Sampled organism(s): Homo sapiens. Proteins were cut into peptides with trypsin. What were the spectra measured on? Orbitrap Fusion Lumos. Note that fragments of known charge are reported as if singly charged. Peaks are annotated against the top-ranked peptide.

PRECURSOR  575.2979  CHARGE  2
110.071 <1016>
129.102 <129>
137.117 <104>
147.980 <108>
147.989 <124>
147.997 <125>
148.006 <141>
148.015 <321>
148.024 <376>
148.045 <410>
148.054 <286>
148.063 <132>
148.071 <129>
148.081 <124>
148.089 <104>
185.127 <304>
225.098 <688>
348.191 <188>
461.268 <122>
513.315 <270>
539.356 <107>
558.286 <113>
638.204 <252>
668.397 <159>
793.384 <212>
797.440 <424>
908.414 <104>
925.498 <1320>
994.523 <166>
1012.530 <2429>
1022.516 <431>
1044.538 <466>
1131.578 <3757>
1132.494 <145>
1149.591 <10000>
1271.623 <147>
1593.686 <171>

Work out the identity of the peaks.
185.127: y1 +R[+10.0083]
539.356: y4 +LLQ
668.397: y5 +E
797.440: y6 +E
925.498: y7 +Q
1012.530: y8 +S
225.098: b2 +HS
994.523: y8-H2O
1149.591: p
110.071: immonium H

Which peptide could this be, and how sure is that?
HSQEELLQR[+10.0083]
Estimated confidence: 99%